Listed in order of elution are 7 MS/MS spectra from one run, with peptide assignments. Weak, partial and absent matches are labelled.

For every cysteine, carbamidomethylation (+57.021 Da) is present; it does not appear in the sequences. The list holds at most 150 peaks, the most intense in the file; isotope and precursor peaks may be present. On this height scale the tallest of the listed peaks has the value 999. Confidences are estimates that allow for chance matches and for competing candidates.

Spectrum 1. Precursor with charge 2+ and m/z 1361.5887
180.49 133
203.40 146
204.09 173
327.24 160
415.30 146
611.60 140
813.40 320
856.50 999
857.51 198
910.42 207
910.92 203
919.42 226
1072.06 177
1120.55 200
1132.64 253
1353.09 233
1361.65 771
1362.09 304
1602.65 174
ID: FTGSFDDDPDPHRDPYGEEVDRR
ID confidence: uncertain
Not ruled out: -
Peak labels: y9 (1120.55), y13 2+ (813.40), y15 2+ (919.42), b14 (1602.65), y15-H2O 2+ (910.42), precursor-NH3 2+ (1353.09), y15-H2O 2+ M+1 (910.92)

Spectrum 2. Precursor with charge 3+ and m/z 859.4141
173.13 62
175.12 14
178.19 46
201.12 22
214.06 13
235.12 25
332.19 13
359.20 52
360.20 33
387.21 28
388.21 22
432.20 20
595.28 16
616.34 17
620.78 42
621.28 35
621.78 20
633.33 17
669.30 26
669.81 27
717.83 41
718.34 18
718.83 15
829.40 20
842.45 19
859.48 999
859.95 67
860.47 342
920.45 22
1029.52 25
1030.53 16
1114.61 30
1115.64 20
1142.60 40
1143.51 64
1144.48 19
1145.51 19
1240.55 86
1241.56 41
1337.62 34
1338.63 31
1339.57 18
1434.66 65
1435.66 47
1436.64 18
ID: TVTIENHPHLPPPPMCSVHPCR
ID confidence: probable
Not ruled out: -
Modified residues: only the fixed ones; Residues the ladder does not order: T1-V2, T3-H9, P14-H19, P20-C21
Peak labels: y1 (175.12), y3 (432.20), y9 (1143.51), y10 (1240.55), y10 2+ (620.78), y11 (1337.62), y11 2+ (669.30), y12 (1434.66), y12 2+ (717.83), b2 (201.12), b9 (1029.52), b10 (1142.60), a2 (173.13), a10 (1114.61), internal HP (235.12), y10 2+ M+1 (621.28), y10 2+ M+2 (621.78), y11 2+ M+1 (669.81), y12 2+ M+1 (718.34), b9 M+1 (1030.53), y10 M+1 (1241.56), y11 M+1 (1338.63), y12 M+1 (1435.66)

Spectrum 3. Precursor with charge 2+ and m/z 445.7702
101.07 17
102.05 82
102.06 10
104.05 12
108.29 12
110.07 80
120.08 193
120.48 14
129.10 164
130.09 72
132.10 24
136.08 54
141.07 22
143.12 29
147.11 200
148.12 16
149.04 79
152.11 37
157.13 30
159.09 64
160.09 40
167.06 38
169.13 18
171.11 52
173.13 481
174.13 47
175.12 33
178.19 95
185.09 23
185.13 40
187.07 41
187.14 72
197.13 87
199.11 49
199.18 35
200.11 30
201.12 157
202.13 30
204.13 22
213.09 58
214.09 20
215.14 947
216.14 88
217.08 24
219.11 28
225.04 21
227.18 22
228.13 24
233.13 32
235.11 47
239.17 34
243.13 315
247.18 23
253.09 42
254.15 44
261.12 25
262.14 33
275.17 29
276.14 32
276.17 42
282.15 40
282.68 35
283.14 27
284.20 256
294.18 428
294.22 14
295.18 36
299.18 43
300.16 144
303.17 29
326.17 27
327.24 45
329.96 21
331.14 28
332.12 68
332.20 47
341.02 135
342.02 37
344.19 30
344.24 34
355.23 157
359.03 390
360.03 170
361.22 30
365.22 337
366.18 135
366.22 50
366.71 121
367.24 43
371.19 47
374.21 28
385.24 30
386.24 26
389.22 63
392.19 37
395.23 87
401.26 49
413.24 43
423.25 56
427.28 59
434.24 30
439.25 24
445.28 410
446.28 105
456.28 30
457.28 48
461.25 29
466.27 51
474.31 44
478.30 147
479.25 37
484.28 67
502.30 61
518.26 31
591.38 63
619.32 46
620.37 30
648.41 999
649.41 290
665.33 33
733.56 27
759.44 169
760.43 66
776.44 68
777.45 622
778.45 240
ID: LEGLLAFK
ID confidence: secure
Not ruled out: -
Modified residues: none; Residues the ladder does not order: none
Peak labels: y1 (147.11), y2 (294.18), y3 (365.22), y4 (478.30), y5 (591.38), y6 (648.41), y7 (777.45), b2 (243.13), b3 (300.16), b4 (413.24), y1-H2O (129.10), y1-NH3 (130.09), y2-H2O (276.17), y7-H2O (759.44), y7-NH3 (760.43), b3-H2O (282.15), b4-H2O (395.23), a2 (215.14), internal GL-CO (143.12), internal LA-CO (157.13), internal GL (171.11), internal LA (185.13), internal EG (187.07), internal LL-CO (199.18), internal AF (219.11), internal LL (227.18), internal GLL (284.20), internal LAF (332.20), internal GLLA (355.23), internal LLAF (445.28), immonium E (102.05), immonium F (120.08), y1 M+1 (148.12), a2 M+1 (216.14), y2 M+1 (295.18), y3 M+1 (366.22), y6 M+1 (649.41), y7 M+1 (778.45)

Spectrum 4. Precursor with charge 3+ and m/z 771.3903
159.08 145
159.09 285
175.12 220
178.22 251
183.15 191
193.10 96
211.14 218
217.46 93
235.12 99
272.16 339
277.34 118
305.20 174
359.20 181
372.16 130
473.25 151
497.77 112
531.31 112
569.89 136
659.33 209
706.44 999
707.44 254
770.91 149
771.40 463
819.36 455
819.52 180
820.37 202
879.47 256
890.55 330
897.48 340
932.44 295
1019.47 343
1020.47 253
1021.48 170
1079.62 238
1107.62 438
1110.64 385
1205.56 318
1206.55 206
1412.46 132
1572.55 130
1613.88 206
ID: IERPGGSLSPIWSICWNPSR
ID confidence: secure
Not ruled out: -
Modified residues: only the fixed ones; Residues the ladder does not order: I1-S9, P18-S19
Peak labels: y1 (175.12), y3 (359.20), y4 (473.25), y5 (659.33), y6 (819.36), y7 (932.44), y8 (1019.47), y9 (1205.56), b9 (897.48), b10 2+ (497.77), b11 (1107.62), b9-H2O (879.47), a11 (1079.62), internal PI-CO (183.15), internal PI (211.14), immonium W (159.09), y8 M+1 (1020.47), y8 M+2 (1021.48)

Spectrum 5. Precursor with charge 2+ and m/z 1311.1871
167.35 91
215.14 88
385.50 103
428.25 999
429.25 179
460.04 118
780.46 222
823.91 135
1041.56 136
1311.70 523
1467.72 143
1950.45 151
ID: VASSVEQLNIIEDEVSQPLAAPPSK
ID confidence: uncertain
Not ruled out: -
Peak labels: y4 (428.25), y8 (780.46), y14 (1467.72), b10 (1041.56), y4 M+1 (429.25)

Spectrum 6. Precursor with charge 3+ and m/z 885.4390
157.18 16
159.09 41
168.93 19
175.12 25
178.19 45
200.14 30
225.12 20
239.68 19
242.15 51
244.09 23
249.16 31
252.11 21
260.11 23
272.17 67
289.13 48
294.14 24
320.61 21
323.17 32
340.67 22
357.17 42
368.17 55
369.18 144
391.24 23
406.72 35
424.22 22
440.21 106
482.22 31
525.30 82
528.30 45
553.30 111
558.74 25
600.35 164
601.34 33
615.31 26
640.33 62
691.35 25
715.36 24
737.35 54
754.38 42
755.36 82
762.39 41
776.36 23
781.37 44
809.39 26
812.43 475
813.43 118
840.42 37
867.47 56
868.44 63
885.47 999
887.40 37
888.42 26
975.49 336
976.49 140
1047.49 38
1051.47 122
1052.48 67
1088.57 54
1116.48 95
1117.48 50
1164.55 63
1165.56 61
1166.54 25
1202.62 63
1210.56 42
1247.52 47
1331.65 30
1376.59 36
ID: LQCKPFSWYLENIYPDSQIPR
ID confidence: secure
Not ruled out: -
Modified residues: only the fixed ones; Residues the ladder does not order: L1-Q2, C3-Y9, P15-D16, S17-I19
Peak labels: y1 (175.12), y2 (272.17), y5 (600.35), y7 (812.43), y7 2+ (406.72), y8 (975.49), y9 (1088.57), y10 (1202.62), y11 (1331.65), b2 (242.15), b9 (1210.56), b13 2+ (840.42), b2-NH3 (225.12), internal EN (244.09), internal CK (289.13), internal LEN (357.17), immonium W (159.09), y7 M+1 (813.43), y8 M+1 (976.49)
Further peaks fit a co-eluting peptide: MVHNGIEYGDMQLICEAYHLMK, charge 3, m/z 884.74; its peaks: b3 (368.17), y3 (391.24), b4 (482.22), y4 (528.30), b7 (781.37), y8 (1051.47), b10 (1116.48), y9 (1164.55), b11 (1247.52)

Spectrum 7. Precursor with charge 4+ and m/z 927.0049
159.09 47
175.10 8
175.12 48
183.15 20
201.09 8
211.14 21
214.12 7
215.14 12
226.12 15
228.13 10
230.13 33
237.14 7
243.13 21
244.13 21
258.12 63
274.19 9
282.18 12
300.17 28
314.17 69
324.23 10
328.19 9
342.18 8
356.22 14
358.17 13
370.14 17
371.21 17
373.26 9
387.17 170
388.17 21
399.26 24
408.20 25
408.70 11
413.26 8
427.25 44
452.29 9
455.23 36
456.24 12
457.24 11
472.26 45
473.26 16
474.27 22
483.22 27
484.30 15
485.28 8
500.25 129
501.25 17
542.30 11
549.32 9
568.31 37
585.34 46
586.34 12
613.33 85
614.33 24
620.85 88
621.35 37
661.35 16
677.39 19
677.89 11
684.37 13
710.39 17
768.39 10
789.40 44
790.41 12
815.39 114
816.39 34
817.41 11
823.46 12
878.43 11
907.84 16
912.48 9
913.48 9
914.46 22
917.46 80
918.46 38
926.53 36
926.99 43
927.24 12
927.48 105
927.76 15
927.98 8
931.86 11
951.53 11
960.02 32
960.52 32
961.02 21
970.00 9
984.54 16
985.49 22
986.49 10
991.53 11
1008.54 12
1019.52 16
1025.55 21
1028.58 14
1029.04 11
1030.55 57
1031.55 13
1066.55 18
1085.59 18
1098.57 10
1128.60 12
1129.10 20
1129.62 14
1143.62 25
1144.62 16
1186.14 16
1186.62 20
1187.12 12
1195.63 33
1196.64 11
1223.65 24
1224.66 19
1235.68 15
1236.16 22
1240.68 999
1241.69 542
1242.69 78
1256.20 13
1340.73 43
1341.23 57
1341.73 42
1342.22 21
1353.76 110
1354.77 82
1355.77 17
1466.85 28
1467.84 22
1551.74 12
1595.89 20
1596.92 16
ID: DKNVQVVELPIVDSLHPRPPYLPLAVPEDLADR
ID confidence: secure
Not ruled out: -
Modified residues: none; Residues the ladder does not order: D1-K2, V4-V6, V7-E8, P10-I11, S14-H16, P17-L22, P27-D29, L30-D32
Peak labels: y1 (175.12), y4 (474.27), y7 (815.39), y7 2+ (408.20), y8 (914.46), y9 (985.49), y10 (1098.57), y11 (1195.63), y17 2+ (960.02), y20 2+ (1128.60), y21 2+ (1186.14), y24 2+ (1340.73), y25 3+ (931.86), b2 (244.13), b3 (358.17), b6 (684.37), b8 (912.48), b9 (1025.55), b11 (1235.68), y17-NH3 2+ (951.53), b2-H2O (226.12), b9-NH3 (1008.54), y7 2+ M+1 (408.70), y7 M+1 (816.39), b8 M+1 (913.48), y17 2+ M+1 (960.52), y17 2+ M+2 (961.02), y9 M+1 (986.49), y20 2+ M+1 (1129.10), y11 M+1 (1196.64), y24 2+ M+1 (1341.23), y24 2+ M+2 (1341.73)

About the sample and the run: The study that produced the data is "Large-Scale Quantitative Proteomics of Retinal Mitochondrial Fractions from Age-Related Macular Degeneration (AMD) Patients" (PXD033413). This sample is of Homo sapiens origin. The proteins underwent trypsin digestion. Acquisition instrument: Orbitrap Fusion Lumos.